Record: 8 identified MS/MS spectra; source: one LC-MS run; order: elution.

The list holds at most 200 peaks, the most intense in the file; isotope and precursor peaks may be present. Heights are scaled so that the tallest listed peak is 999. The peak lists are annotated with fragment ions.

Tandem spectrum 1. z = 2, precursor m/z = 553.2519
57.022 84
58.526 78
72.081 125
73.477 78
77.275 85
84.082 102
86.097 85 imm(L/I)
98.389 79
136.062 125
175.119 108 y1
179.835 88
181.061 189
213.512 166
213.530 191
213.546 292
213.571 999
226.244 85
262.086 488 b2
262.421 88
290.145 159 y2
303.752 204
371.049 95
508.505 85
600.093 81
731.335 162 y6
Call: NM[+15.9949]LPQTDDR (confidence 99%)

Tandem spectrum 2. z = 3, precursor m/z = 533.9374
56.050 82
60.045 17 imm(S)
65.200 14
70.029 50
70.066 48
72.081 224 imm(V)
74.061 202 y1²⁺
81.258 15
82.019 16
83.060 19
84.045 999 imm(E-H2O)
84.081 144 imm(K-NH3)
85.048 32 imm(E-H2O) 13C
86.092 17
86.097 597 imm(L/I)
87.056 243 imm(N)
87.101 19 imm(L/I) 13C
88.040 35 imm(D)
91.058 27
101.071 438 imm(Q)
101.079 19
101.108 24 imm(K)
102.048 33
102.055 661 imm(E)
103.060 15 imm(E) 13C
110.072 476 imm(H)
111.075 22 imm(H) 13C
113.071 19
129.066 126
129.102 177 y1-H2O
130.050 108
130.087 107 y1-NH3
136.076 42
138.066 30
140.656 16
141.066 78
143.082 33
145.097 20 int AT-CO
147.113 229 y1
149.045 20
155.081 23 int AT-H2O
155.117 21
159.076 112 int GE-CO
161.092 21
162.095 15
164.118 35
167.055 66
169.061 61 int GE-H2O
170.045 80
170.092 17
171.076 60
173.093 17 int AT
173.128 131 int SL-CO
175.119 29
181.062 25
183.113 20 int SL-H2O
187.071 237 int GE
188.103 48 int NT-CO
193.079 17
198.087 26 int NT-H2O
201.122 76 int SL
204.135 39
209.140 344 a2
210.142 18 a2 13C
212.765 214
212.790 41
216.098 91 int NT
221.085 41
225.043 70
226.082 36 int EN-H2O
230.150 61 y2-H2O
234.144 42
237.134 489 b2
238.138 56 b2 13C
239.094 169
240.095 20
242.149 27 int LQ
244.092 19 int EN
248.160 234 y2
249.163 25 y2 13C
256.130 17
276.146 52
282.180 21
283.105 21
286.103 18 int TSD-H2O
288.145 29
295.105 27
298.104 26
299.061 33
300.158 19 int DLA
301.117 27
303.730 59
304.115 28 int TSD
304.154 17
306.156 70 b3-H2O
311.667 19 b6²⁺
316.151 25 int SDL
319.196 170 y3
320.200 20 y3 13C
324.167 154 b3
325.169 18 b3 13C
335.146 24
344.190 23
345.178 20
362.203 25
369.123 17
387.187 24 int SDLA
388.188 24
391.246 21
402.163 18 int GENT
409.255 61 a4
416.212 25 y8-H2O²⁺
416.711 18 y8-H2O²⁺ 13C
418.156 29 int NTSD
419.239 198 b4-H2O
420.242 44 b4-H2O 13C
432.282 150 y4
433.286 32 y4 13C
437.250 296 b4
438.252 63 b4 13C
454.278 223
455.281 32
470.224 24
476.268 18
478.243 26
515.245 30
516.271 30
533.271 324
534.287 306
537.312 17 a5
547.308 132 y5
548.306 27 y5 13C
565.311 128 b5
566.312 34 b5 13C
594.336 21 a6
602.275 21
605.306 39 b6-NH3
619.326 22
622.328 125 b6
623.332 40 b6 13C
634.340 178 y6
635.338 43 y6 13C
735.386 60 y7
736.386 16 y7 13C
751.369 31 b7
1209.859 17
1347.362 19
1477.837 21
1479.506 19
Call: HVSLQGENTSDLATK (confidence 99%)

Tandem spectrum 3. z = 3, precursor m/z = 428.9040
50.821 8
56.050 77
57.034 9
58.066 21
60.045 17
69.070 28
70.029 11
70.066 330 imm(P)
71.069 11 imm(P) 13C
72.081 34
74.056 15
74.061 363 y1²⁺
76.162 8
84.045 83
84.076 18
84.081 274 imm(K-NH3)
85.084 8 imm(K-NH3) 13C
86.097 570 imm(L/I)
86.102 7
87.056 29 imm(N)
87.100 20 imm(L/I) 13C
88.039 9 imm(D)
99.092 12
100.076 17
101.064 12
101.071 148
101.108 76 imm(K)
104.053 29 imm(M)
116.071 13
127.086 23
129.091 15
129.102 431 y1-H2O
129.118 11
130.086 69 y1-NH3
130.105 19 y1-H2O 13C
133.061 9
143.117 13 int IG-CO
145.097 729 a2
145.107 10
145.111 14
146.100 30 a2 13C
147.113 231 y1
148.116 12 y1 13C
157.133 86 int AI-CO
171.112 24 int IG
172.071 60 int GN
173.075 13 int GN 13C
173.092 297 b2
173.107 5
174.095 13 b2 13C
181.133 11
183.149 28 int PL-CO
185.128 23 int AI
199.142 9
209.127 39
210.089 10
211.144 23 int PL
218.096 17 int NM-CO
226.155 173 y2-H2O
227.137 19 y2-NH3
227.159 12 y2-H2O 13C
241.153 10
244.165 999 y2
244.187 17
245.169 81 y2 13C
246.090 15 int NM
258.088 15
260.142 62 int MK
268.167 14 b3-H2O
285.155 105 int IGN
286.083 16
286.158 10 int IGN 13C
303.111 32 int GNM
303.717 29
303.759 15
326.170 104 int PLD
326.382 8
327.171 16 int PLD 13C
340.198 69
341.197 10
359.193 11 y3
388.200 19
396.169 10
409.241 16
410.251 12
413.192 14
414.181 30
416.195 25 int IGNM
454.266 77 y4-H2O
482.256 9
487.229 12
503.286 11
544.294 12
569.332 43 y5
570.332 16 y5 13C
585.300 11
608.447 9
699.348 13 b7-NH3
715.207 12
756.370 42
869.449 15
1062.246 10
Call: TAIGNMKPLDPK (confidence 90%)

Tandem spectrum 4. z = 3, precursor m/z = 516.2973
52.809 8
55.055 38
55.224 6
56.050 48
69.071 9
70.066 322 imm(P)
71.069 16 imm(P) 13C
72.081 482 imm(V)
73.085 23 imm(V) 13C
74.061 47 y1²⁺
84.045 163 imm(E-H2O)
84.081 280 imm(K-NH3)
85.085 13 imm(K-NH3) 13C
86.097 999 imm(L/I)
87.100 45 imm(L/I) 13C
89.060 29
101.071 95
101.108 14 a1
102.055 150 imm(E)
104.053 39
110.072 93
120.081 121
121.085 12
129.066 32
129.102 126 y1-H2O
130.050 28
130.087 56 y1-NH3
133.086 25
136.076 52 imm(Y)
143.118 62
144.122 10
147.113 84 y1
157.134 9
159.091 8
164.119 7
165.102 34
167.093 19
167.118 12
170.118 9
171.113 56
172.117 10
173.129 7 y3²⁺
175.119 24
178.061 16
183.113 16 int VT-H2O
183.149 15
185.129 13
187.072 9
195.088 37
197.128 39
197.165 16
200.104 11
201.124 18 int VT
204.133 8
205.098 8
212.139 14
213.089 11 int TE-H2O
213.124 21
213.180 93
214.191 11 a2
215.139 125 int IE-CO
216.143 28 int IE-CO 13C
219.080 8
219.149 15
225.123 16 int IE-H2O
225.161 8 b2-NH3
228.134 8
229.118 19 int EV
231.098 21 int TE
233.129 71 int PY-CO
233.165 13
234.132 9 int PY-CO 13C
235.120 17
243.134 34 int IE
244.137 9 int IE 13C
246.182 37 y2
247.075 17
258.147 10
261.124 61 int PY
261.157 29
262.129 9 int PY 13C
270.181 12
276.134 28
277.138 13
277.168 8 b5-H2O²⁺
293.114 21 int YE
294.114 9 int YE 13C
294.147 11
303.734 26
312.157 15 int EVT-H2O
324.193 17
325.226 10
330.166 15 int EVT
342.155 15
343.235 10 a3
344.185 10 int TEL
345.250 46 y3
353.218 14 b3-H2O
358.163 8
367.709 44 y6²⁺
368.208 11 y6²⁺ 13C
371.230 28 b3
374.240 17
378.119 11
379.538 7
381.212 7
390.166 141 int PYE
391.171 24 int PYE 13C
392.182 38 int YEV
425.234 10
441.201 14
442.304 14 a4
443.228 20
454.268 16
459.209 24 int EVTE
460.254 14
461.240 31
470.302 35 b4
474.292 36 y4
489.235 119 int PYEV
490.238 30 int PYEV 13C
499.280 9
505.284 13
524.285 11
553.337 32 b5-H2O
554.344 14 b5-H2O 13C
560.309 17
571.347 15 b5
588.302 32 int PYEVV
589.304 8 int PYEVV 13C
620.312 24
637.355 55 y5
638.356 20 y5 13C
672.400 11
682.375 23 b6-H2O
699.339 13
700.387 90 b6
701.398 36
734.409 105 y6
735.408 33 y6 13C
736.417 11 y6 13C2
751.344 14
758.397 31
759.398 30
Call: KIEVTELPYEVVK (confidence 99%)
Looks chimeric with: KNEAQQVMDMLGGK (3+, m/z 516.92): 204.133 y2, 261.157 y3, 374.240 y4, 443.228 b4, 505.284 y5, 620.312 y6, 699.339 b6, 751.344 y7

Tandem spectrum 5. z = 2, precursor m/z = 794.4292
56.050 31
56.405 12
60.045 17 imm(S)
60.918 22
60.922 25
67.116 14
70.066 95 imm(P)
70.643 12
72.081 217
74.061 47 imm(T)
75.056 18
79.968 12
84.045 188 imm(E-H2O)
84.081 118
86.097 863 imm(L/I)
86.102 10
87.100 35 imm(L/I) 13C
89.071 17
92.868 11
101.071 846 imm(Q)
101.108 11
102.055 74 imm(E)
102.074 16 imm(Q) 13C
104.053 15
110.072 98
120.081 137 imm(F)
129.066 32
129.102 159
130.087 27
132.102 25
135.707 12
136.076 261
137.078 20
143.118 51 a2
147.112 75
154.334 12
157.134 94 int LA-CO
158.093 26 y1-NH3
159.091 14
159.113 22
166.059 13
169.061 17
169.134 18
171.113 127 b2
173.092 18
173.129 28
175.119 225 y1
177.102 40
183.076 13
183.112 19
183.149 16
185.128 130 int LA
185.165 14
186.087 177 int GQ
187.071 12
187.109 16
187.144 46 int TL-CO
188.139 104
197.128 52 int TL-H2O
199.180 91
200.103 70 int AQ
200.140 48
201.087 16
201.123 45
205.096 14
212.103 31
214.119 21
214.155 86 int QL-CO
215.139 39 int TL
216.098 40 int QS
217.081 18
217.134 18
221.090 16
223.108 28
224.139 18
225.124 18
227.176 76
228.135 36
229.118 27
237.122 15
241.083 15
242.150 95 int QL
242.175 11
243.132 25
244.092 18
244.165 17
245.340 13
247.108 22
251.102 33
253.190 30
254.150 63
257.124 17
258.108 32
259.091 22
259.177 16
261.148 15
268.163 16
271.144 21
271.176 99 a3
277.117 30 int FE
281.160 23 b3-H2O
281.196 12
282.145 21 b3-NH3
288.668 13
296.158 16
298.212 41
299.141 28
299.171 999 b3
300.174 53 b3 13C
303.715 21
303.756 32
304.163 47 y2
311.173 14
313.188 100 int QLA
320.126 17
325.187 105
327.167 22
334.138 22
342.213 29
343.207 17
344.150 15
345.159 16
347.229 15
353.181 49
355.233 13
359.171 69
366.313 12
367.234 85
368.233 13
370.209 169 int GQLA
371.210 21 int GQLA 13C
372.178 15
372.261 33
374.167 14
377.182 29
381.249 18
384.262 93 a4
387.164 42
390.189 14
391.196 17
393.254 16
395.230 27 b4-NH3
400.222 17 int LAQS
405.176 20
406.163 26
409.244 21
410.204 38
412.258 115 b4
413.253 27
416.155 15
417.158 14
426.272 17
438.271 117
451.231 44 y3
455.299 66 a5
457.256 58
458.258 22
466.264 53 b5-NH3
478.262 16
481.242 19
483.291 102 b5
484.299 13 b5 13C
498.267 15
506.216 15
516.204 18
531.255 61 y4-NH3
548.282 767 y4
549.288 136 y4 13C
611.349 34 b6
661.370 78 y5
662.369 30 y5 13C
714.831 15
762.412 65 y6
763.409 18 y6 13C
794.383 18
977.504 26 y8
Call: LGQLAQSQTLPFER (confidence 99%)

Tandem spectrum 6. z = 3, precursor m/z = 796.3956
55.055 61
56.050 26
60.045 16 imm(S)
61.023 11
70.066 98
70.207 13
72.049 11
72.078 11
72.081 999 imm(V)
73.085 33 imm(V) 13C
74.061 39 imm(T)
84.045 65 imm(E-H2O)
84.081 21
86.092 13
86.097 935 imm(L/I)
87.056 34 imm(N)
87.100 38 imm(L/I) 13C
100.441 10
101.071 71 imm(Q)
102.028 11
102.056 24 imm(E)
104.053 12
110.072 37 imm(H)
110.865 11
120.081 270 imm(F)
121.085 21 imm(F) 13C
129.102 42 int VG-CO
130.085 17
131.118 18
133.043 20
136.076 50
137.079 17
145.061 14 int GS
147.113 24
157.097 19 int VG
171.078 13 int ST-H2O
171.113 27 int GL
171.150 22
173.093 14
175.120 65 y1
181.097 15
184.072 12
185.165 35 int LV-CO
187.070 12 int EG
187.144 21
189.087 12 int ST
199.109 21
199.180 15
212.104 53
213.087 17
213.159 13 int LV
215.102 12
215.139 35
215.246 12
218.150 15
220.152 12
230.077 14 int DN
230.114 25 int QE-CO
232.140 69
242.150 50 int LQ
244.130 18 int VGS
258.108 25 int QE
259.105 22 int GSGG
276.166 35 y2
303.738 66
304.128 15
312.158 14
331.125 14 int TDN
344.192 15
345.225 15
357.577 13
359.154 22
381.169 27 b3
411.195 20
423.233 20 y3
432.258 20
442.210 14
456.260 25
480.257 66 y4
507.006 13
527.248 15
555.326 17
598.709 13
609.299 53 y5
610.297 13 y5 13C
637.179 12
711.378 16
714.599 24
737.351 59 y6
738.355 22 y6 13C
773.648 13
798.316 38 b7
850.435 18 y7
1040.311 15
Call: HGWSTDNLVVGSGGGLLQEGFTR (confidence 90%)

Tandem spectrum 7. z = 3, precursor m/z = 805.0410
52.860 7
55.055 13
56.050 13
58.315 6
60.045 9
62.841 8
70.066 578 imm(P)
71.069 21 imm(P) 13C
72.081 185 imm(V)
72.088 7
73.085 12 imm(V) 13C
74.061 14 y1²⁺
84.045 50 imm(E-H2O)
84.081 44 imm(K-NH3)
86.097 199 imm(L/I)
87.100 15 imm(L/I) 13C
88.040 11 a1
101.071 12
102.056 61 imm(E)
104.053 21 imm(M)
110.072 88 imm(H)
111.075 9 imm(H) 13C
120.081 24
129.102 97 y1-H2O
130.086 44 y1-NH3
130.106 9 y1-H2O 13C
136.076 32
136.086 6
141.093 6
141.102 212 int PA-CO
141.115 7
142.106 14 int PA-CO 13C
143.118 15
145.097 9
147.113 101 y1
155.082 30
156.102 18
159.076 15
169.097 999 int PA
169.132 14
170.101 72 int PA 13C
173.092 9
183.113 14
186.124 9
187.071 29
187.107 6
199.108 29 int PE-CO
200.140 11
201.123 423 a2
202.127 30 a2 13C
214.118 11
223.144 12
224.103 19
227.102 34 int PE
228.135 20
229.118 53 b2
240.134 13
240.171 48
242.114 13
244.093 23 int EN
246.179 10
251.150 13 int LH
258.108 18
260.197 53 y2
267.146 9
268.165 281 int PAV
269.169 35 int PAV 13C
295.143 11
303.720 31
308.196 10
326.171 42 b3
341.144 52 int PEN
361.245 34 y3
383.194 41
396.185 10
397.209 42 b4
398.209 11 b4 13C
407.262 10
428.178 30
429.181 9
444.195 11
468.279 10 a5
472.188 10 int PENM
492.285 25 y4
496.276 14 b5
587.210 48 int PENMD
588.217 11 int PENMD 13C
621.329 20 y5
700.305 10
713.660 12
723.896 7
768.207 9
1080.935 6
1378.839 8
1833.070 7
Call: DIPAVPENMDLHDVMDEMTIK (confidence 90%)

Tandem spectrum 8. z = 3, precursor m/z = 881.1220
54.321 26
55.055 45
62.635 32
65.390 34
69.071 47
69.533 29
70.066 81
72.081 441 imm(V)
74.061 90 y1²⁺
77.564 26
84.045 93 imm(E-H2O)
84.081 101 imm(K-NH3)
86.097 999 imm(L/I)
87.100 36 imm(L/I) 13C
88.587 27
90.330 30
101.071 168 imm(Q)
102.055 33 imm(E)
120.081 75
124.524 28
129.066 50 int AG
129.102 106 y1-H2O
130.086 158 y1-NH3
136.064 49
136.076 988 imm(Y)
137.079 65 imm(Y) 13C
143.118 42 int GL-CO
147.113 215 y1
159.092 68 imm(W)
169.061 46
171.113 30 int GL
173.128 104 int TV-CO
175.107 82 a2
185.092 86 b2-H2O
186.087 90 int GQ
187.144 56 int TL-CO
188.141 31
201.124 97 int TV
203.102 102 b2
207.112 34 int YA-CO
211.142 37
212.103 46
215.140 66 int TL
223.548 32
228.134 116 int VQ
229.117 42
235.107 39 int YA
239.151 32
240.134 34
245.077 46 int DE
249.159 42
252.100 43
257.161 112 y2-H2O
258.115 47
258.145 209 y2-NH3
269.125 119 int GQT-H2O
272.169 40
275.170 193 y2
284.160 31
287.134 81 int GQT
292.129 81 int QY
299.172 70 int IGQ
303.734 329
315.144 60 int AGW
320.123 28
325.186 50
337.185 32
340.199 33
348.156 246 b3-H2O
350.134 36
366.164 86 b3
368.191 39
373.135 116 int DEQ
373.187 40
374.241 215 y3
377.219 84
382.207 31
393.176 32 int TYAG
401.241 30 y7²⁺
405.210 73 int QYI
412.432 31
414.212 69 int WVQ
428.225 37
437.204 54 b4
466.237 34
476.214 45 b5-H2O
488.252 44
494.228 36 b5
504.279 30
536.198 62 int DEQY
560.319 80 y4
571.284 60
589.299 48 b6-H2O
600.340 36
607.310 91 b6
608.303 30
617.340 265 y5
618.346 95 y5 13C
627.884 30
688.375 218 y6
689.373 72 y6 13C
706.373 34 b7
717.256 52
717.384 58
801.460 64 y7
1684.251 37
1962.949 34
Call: TTYAGLVDEQYIGQTVTLAGWVQK (confidence 99%)

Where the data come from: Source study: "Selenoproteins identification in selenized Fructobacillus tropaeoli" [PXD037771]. The sample derives from Fructobacillus tropaeoli. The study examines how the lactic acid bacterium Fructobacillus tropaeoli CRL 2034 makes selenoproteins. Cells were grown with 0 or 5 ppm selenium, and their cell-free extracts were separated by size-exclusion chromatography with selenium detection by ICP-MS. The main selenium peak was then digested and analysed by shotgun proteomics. Conditions of this sample: strain: CRL 2034; material: cell-free extract; medium: MRSf; time: 24 h growth; extract: size-exclusion chromatography selenium peak fraction, trypsin digest. Cleaved with trypsin. The mass spectrometer used was Q Exactive HF, with HCD as the fragmentation method.